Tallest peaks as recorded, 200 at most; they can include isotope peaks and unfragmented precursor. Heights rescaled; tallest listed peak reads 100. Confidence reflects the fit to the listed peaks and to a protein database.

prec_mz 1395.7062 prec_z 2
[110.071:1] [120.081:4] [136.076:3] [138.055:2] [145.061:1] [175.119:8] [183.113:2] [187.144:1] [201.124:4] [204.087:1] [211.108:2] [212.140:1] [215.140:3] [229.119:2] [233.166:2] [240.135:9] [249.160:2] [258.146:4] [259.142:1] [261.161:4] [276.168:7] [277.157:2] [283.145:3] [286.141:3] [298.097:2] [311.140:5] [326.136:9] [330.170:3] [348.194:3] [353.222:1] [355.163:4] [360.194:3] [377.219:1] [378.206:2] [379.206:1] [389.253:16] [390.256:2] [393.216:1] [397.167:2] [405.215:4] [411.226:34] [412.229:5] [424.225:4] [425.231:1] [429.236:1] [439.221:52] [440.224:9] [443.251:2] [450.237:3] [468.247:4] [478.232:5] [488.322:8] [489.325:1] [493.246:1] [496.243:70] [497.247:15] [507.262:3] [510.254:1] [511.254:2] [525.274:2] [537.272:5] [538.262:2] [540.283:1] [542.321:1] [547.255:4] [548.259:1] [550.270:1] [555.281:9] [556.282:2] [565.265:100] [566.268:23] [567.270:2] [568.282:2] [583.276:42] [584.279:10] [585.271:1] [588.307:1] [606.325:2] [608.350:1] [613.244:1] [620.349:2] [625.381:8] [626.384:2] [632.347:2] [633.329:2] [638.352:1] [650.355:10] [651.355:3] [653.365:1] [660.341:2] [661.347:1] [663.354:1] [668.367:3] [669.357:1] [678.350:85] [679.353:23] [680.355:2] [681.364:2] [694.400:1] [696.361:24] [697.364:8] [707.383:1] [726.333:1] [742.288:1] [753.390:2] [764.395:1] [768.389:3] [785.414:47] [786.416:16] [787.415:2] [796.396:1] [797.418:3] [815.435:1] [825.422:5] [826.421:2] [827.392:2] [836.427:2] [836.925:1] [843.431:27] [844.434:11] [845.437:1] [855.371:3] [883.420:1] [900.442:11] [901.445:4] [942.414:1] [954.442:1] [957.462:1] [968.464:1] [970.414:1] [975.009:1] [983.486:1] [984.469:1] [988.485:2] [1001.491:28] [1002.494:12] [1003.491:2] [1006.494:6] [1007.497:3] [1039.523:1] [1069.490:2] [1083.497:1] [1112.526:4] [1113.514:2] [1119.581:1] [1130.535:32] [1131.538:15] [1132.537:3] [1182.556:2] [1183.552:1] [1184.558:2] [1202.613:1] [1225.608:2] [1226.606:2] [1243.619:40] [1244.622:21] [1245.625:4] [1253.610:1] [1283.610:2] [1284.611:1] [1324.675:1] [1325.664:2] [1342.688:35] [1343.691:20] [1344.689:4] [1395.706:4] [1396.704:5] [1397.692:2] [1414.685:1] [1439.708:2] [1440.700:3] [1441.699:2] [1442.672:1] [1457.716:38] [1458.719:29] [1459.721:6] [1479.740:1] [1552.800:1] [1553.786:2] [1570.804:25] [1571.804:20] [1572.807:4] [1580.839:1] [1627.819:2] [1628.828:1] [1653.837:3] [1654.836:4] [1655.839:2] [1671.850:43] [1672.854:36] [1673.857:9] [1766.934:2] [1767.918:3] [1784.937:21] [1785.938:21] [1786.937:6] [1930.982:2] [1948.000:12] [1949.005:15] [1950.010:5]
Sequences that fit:
  [-17.0265]-QVDLGSLFYLTLDVLETDC[+57.0215]HVLTR	secure
Chemical formula: C125H196N30O40S; Calculated mass: 2789.3946 Da; Mass error: +1.2 ppm; Intensity explained: 92%; Protein match: Fetuin-B (FETUB, A0A6J2CI66); Protein's organism: Zalophus californianus; Precursor neutral mass: 2789.398 Da
Identified fragments: 110.071 is imm(H), 120.081 is imm(F), 136.076 is imm(Y), 145.061 is GS internal, 175.119 is y1+, 183.113 is a2+, 187.144 is LT-CO internal, 201.124 is SL internal, 211.108 is b2+, 215.140 is LT internal, 229.119 is DL internal, 233.166 is LF-CO internal, 240.135 is LGS-H2O internal, 249.160 is YL-CO internal, 258.146 is LGS internal, 259.142 is y2-NH3+, 261.161 is LF internal, 276.168 is y2+, 277.157 is YL internal, 283.145 is FY-CO internal, 286.141 is DLG internal, 298.097 is C[+57.0215]H internal, 311.140 is FY internal, 326.136 is b3+, 330.170 is TLD internal, 348.194 is SLF internal, 360.194 is YLT-H2O internal, 378.206 is YLT internal, 389.253 is y3+, 390.256 is y3+ iso1, 397.167 is C[+57.0215]HV internal, 405.215 is GSLF internal, 411.226 is a4+, 412.229 is a4+ iso1, 424.225 is LFY internal, 425.231 is LFY internal iso1, 429.236 is TLDV internal, 439.221 is b4+, 440.224 is b4+ iso1, 443.251 is LTLD internal, 468.247 is a5+, 478.232 is b5-H2O+, 488.322 is y4+, 489.325 is y4+ iso1, 496.243 is b5+, 497.247 is b5+ iso1, 510.254 is C[+57.0215]HVL internal, 525.274 is FYLT internal, 555.281 is a6+, 556.282 is a6+ iso1, 565.265 is b6-H2O+, 566.268 is b6-H2O+ iso1, 567.270 is b6-H2O+ iso2, 583.276 is b6+, 584.279 is b6+ iso1, 608.350 is y5-NH3+, 625.381 is y5+, 626.384 is y5+ iso1, 668.367 is a7+, 678.350 is b7-H2O+, 679.353 is b7-H2O+ iso1, 680.355 is b7-H2O+ iso2, 696.361 is b7+, 697.364 is b7+ iso1, 768.389 is y6-NH3+, 785.414 is y6+, 786.416 is y6+ iso1, 787.415 is y6+ iso2, 815.435 is a8+, 825.422 is b8-H2O+, 826.421 is b8-H2O+ iso1, 836.427 is y14++, 836.925 is y14++ iso1, 843.431 is b8+, 844.434 is b8+ iso1, 845.437 is b8+ iso2, 883.420 is y7-NH3+, 900.442 is y7+, 901.445 is y7+ iso1, 983.486 is y8-H2O+, 984.469 is y8-NH3+, 988.485 is b9-H2O+, 1001.491 is y8+, 1002.494 is y8+ iso1, 1003.491 is y8+ iso2, 1006.494 is b9+, 1007.497 is b9+ iso1, 1039.523 is y17-NH3++, 1112.526 is y9-H2O+, 1113.514 is y9-NH3+, 1119.581 is b10+, 1130.535 is y9+, 1131.538 is y9+ iso1, 1132.537 is y9+ iso2, 1202.613 is b11-H2O+, 1225.608 is y10-H2O+, 1226.606 is y10-H2O+ iso1, 1243.619 is y10+, 1244.622 is y10+ iso1, 1245.625 is y10+ iso2, 1324.675 is y11-H2O+, 1325.664 is y11-NH3+, 1342.688 is y11+, 1343.691 is y11+ iso1, 1344.689 is y11+ iso2, 1395.706 is precursor++, 1439.708 is y12-H2O+, 1440.700 is y12-NH3+, 1441.699 is y12-NH3+ iso1, 1457.716 is y12+, 1458.719 is y12+ iso1, 1459.721 is y12+ iso2, 1552.800 is y13-H2O+, 1553.786 is y13-NH3+, 1570.804 is y13+, 1571.804 is y13+ iso1, 1572.807 is y13+ iso2, 1653.837 is y14-H2O+, 1654.836 is y14-NH3+, 1655.839 is y14-NH3+ iso1, 1671.850 is y14+, 1672.854 is y14+ iso1, 1673.857 is y14+ iso2, 1766.934 is y15-H2O+, 1767.918 is y15-NH3+, 1784.937 is y15+, 1785.938 is y15+ iso1, 1786.937 is y15+ iso2, 1930.982 is y16-NH3+, 1948.000 is y16+, 1949.005 is y16+ iso1, 1950.010 is y16+ iso2

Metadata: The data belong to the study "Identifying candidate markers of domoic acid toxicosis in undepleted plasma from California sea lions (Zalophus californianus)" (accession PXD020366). The sample was obtained from Zalophus californianus. Experimental condition: material: plasma, undepleted. For digestion, trypsin was used. Note that the instrument was Orbitrap Fusion Lumos.